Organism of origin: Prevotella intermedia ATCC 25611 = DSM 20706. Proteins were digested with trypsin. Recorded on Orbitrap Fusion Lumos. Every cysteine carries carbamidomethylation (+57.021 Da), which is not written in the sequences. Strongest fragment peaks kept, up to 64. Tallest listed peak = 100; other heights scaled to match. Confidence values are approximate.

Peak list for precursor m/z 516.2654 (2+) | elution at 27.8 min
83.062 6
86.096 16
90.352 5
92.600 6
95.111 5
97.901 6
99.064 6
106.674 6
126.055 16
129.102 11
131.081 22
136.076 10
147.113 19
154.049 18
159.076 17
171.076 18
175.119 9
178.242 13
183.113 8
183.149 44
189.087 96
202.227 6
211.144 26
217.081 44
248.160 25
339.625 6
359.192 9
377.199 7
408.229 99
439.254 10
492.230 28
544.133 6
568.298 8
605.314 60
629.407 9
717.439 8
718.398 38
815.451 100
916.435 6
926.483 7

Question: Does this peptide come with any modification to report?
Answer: No reportable modification.

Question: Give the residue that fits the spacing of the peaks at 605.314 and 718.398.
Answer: Difference 113.084, in line with leucine or isoleucine (L/I) (residue mass 113.084).

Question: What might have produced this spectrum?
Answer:
* SEPLLDETK (0.99)

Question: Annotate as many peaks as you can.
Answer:
y1: 147.113
y2: 248.160
y3: 377.199
y4: 492.230
y5: 605.314
y6: 718.398
y7: 815.451
y7++: 408.229
b2: 217.081
y1-H2O: 129.102
y3-H2O: 359.192
y8-H2O: 926.483
a2: 189.087
int. PL-CO: 183.149
int. PL: 211.144
int. PLLD: 439.254
int. PLLDE: 568.298
immonium L/I: 86.096

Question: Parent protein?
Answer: Probable zinc protease pqqL (PI172_0425, A0AAD1BGP7), residues 504 to 512 (not unique: other genes encoding it, 8).